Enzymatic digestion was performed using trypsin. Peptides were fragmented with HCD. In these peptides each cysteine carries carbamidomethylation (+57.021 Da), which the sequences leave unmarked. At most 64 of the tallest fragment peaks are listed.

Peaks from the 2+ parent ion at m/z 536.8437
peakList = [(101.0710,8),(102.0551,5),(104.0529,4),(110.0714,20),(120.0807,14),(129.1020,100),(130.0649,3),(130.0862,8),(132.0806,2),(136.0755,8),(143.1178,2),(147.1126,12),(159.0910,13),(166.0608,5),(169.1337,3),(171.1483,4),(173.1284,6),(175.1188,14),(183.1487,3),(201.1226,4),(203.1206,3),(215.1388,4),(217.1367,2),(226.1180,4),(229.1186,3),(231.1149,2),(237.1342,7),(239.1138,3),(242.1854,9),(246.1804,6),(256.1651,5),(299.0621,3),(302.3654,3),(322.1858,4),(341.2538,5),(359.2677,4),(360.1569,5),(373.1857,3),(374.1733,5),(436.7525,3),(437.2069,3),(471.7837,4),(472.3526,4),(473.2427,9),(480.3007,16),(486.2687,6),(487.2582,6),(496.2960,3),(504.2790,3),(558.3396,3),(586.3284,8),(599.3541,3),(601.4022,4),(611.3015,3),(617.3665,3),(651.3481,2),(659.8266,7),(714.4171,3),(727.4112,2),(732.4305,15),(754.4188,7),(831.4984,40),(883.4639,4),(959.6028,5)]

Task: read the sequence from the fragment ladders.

In neutral form, the 2+ precursor at m/z 536.8437 has a mass of 1071.673 Da.

Take water plus a proton (19.018) as the start and read the y series from the C-terminus:
y1 147.1126: +128.0948 = K
y2 246.1804: +99.0678 = V
y3 359.2677: +113.0873 = L/I
y4 472.3526: +113.0849 = L/I
y6 732.4305: +260.0779 = a gap, perhaps E + M
y7 831.4984: +99.0679 = V
y8 959.6028: +128.1044 = K
Step from the last y ion to MH+: 113.08 = L/I

b series, N-terminal residue first, counted from a proton (1.007):
b2 242.1854: +241.1781 = a gap, perhaps K + L/I
b3 341.2538: +99.0684 = V
b? 714.4171: +373.1633 = a stretch that the mass alone does not identify
Subtracting water and the last b ion from MH+: 340.25 = a stretch that the mass alone does not identify

What the steps support is LKV<gap 260.0779>LLVK; they leave the rest open. Leu and Ile weigh the same, so both are written L.

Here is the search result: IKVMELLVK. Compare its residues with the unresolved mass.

ME accounts for the 260.0779 gap (calc. 260.083).
Peptide mass: 1071.673 Da (calculated).

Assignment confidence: 0.99
Ions assigned: 129.1020: y1-H2O; 831.4984: y7; 480.3007: y8 2+; 732.4305: y6; 147.1126: y1; 242.1854: b2; 473.2427: int(VMEL); 130.0862: y1-NH3; 246.1804: y2; 487.2582: int(MELL); 374.1733: int(MEL); 360.1569: int(VME); 341.2538: b3; 102.0551: imm E; 959.6028: y8; 359.2677: y3; 471.7837: y8-NH3 2+; 104.0529: imm M; 472.3526: y4; 714.4171: b6